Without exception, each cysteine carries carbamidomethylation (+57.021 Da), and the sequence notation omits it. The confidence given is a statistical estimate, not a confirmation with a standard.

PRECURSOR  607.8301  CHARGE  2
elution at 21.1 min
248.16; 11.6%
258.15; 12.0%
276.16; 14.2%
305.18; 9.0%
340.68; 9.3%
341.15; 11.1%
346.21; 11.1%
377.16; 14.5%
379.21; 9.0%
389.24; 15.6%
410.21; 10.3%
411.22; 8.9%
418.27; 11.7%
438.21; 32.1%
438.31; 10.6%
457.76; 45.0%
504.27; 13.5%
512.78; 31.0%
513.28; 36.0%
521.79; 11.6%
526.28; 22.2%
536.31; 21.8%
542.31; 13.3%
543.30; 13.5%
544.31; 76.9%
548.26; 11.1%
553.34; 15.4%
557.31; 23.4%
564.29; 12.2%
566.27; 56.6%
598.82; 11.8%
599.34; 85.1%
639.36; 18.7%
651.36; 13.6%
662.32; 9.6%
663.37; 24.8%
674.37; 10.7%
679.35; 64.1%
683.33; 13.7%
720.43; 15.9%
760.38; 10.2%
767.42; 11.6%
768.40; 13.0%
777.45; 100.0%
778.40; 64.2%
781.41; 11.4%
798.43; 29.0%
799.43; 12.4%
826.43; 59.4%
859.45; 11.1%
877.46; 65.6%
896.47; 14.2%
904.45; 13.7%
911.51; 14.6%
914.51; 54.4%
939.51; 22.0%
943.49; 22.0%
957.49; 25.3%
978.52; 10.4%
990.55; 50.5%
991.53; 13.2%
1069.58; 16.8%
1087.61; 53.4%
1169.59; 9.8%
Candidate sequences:
1. TAQHGALFLEK - low
2. TAQHGAIFLEK - low
Mass alone cannot separate the I and L versions.
Neutral mass: 1213.646 Da
Fragment assignments, assuming the first:
y2-H2O 258.15
y2 276.16
internal HGAL 379.21
y3 389.24
a4 410.21
b4 438.21
y8^2 457.76
y9-H2O^2 512.78
y9-NH3^2 513.28
y9^2 521.79
y4 536.31
b6-H2O 548.26
y10^2 557.31
b6 566.27
precursor-H2O^2 598.82
a7 651.36
b7-NH3 662.32
b7 679.35
y6 720.43
y7 777.45
b8 826.43
a9 911.51
y8 914.51
b9 939.51
Looks chimeric with: KPLVDSGTLGTK, charge 2, m/z 608.35; its peaks: y2 248.16, y3 305.18, y4 418.27, b5 553.34, y8 778.40, b8 798.43, y9 877.46, y10 990.55, y11 1087.61

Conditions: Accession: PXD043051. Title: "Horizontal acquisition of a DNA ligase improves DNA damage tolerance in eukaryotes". Species sampled: Adineta vaga. Experimental condition: material: whole animal soluble protein extract. The peptides come from proteins digested with trypsin. Instrument = timsTOF Pro.